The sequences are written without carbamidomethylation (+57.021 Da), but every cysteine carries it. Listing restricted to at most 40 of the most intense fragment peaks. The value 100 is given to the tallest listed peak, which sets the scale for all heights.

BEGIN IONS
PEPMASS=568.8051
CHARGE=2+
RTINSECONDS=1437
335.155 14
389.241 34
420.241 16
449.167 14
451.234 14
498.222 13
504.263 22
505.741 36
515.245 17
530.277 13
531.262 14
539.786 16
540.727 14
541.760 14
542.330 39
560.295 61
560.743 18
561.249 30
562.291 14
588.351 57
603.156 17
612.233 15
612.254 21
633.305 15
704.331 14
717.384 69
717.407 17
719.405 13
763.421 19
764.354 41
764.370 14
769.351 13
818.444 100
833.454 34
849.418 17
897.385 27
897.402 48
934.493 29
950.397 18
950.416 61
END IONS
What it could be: {"RIYEAESLR": 0.90}
Formula: C49H81N15O16
Calculated monoisotopic mass: 1135.5986 Da
Mass error: -2.6 ppm
Bond coverage: 2 of 8
Protein: Glutamate dehydrogenase (NEF87_004430, A0ABY6HX83)
Species: Candidatus Lokiarchaeum
Order not shown by the fragments: R1-E4, A5-S7, L8-R9
Ions assigned:
precursor-NH3++	560.295
b4	562.291
b7	849.418

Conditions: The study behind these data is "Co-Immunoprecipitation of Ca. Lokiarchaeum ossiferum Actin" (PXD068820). Sample organism: Candidatus Lokiarchaeum ossiferum. Conditions of this sample: material: formaldehyde-crosslinked cell lysate; treatment: IgG beads (control); extract: immunoprecipitation, on-bead digest. Protease used: trypsin. For these measurements the instrument was timsTOF HT.